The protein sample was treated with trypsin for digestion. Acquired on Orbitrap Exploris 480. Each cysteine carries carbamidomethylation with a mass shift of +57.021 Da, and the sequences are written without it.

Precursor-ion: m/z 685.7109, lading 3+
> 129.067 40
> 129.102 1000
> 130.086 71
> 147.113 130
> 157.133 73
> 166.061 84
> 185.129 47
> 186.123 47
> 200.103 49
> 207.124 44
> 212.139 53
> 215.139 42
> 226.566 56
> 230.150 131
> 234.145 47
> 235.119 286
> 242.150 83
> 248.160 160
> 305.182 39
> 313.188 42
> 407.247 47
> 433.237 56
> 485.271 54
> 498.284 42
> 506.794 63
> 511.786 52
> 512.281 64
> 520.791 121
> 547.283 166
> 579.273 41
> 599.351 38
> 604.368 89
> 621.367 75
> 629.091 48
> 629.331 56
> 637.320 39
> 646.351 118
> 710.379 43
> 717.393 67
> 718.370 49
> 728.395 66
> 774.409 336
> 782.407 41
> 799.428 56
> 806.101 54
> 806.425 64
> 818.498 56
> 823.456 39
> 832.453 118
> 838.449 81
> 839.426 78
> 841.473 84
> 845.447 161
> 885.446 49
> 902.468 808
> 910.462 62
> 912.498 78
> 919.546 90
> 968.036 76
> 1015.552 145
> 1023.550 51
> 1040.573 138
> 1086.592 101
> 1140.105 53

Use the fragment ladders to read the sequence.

Precursor m/z 685.7109 at 3+ works out to 2054.111 Da neutral mass.

Stepping through the y ions from the C-terminus, beginning from water plus a proton (19.018):
y1 147.113: +128.095 = K
y2 234.145: +87.032 = S
y3 305.182: +71.037 = A
y4 433.237: +128.055 = Q
y5 547.283: +114.046 = N
y6 646.351: +99.068 = V
y7 717.393: +71.042 = A
y8 774.409: +57.016 = G
y9 845.447: +71.038 = A
y10 902.468: +57.021 = G
y11 1015.552: +113.084 = L/I
y12 1086.592: +71.040 = A
Going from the last y ion to the whole peptide (MH+): 968.53 = an unassigned stretch

From the N-terminus, the b series, with one proton (1.007) as its origin:
b(n) 599.351: +598.344 = an unassigned stretch
b(n) 728.395: +129.044 = E
b(n) 841.473: +113.078 = L/I
b(n) 1040.573: +199.100 = possibly A + Q (order not shown)

Between the cleavages of b 841.473 and y 1086.592, by the precursor mass: 128.06 = Q

These steps get as far as <gap 598.344>ELQALGAGAVNQASK, leaving the gaps open. Each L may be isoleucine.

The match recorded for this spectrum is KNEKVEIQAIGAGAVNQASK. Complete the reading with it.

KNEKV accounts for the 598.344 gap (calc. 598.344).
Its calculated mass is 2054.112 Da, and the precursor gives 2054.111.

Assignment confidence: 0.99
Labelled peaks:
- int GA, 129.067
- y1-H2O, 129.102
- y1-NH3, 130.086
- y1, 147.113
- int AI-CO, 157.133
- int AI, 185.129
- int QA, 200.103
- y2, 234.145
- int IQ, 242.150
- y3, 305.182
- int IQA, 313.188
- y4, 433.237
- b8(2+), 485.271
- b9-H2O(2+), 511.786
- b9-NH3(2+), 512.281
- b9(2+), 520.791
- y5, 547.283
- b5, 599.351
- y6-NH3, 629.331
- y6, 646.351
- b6-H2O, 710.379
- y7, 717.393
- b6, 728.395
- y8, 774.409
- b7, 841.473
- y9, 845.447
- y10-NH3, 885.446
- y10, 902.468
- y11, 1015.552
- b9-NH3, 1023.550
- b9, 1040.573
- y12, 1086.592